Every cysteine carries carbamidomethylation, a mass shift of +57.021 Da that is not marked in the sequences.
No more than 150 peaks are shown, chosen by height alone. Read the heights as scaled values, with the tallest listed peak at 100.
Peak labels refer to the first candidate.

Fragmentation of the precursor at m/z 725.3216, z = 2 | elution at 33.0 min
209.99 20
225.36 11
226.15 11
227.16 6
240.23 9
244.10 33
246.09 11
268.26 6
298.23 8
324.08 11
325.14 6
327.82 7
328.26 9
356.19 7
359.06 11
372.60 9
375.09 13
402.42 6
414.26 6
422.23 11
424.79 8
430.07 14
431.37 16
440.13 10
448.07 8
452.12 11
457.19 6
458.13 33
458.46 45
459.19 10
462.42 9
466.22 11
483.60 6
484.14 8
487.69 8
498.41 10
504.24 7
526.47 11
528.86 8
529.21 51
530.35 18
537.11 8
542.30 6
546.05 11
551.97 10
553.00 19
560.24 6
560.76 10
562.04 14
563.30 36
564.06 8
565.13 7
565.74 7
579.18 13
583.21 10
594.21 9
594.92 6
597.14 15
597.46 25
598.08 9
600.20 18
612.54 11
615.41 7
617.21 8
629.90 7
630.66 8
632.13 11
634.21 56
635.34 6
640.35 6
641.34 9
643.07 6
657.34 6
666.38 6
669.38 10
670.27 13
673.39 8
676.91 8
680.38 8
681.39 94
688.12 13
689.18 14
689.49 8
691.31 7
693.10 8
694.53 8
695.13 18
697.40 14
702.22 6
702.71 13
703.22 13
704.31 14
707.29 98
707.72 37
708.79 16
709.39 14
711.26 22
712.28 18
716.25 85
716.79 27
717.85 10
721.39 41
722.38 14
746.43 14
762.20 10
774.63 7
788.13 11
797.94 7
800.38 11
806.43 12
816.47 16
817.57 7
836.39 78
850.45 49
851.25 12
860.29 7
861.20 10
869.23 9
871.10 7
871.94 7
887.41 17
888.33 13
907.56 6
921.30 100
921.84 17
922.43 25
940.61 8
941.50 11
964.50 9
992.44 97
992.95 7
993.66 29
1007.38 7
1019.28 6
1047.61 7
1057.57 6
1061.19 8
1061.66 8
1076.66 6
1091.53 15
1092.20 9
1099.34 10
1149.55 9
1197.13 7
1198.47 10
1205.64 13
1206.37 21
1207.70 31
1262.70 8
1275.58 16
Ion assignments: 246.09 y2, 375.09 y3, 563.30 y5, 634.21 y6, 721.39 y7, 850.45 y8, 921.30 y9, 992.44 y10, 1091.53 y11, 1206.37 y12, 244.10 b2, 359.06 b3, 458.46 b4, 529.21 b5, 600.20 b6, 816.47 b8, 887.41 b9, 1275.58 b13, 226.15 b2-H2O, 440.13 b4-H2O, 583.21 b6-NH3, 711.26 b7-H2O, 1057.57 b11-H2O, 716.25 prec-H2O^2, 530.35 b5+i, 635.34 y6+i, 722.38 y7+i, 817.57 b8+i
Interpretation: NEDVAAESATSEAR (high)
Intensity explained: 35%; Cleavages seen: 11 of 13; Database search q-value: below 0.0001; Species: Prymnesium parvum; Measured neutral mass: 1448.629 Da; Stretches of unproven order: N1-E2, T10-S11

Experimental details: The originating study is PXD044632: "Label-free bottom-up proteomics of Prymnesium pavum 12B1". Sample species: Prymnesium parvum. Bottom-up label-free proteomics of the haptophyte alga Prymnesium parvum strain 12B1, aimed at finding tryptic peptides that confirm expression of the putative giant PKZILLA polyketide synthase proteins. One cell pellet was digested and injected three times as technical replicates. Sample details: strain: 12B1; material: lyophilized cell pellet; extract: tryptic peptides (urea/SDS lysate). The protein sample was treated with trypsin for digestion. Acquired on Orbitrap Fusion with CID. Fragments were measured at unit resolution, so match them within 0.5 m/z.